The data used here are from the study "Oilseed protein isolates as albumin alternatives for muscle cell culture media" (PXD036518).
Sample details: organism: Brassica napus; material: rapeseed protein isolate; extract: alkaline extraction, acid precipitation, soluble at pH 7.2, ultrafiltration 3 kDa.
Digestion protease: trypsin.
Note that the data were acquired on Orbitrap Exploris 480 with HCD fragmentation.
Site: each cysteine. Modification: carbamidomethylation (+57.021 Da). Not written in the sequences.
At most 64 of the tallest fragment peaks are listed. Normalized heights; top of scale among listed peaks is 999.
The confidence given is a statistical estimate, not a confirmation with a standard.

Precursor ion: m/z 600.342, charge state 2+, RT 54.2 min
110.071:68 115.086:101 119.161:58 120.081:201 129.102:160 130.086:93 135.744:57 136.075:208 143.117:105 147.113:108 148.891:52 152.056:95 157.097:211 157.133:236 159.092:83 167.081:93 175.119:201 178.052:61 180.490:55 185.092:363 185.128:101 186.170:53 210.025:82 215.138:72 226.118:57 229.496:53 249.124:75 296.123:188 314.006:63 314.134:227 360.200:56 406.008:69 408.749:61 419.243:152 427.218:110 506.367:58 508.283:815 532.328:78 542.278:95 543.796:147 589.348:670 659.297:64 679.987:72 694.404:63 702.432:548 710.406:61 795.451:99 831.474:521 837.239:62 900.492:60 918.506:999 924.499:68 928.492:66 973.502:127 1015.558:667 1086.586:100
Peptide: IAPSELGILMR [0.99]
Modified residues: none
Molecular formula: C53H94N14O15S
Cleavages seen: 9 of 10
Observed mass: 1198.669 Da
Stretches of unproven order: L9-M10
Peaks accounted for: y1 = 175.119, y3 = 419.243, y4 = 532.328, y5 = 589.348, y6 = 702.432, y7 = 831.474, y8 = 918.506, y9 = 1015.558, y9^2 = 508.283, y10 = 1086.586, y10^2 = 543.796, b2 = 185.128, y8-H2O = 900.492, a2 = 157.133, PS-CO internal = 157.097, PS-H2O internal = 167.081, PS internal = 185.092, PSE-H2O internal = 296.123, PSE internal = 314.134, PSEL internal = 427.218